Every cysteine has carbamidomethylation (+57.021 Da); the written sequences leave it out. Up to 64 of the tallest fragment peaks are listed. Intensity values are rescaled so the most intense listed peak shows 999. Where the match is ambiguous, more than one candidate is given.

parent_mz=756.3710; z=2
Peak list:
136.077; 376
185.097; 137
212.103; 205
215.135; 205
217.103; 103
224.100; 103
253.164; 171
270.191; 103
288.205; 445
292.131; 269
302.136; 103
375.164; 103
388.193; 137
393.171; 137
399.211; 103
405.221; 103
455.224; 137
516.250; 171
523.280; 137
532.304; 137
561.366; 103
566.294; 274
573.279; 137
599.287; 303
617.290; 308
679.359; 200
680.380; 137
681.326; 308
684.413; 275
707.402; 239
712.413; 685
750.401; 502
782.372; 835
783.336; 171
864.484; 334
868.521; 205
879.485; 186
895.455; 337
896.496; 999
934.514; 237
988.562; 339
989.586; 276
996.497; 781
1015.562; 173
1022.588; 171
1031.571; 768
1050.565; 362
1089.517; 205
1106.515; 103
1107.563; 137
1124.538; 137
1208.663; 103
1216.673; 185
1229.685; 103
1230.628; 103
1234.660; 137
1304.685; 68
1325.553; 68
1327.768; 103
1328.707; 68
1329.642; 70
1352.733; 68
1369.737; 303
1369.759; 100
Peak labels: imm. Y at 136.08, y2-H2O+ at 270.19, y2+ at 288.21, b3+ at 388.19, b4+ at 516.25, y4+ at 566.29, b5-H2O+ at 599.29, b5+ at 617.29, y5+ at 681.33, y6+ at 782.37, y7+ at 895.46, y8+ at 996.50, y9+ at 1124.54
Best candidate: (pyro)-QLYQTLTDYDIR - firm
Chemical formula: C68H102N16O23
Precursor mass error: -1.9 ppm
Intensity explained: 30%
Cleavages seen: 7 of 11
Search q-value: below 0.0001
Protein: Casein kinase II subunit alpha (CSNK2A1, A0A5G2R4G4)
Position in protein: 123-134
Taxon: Sus scrofa
Residues whose order the peaks leave open: Q1-Y3, Y9-D10, I11-R12

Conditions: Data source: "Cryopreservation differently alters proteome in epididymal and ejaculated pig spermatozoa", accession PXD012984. Organism: Sus scrofa domesticus. The study compares the proteome of fresh and frozen-thawed boar spermatozoa taken from the cauda epididymis and from the ejaculate of the same boars, which differ in how well they survive freezing. Four sperm sources (fresh and frozen-thawed, epididymal and ejaculated) were quantified by SWATH with three technical replicates each. Conditions of this sample: material: spermatozoa. The protease used was trypsin. The instrument used was TripleTOF 5600.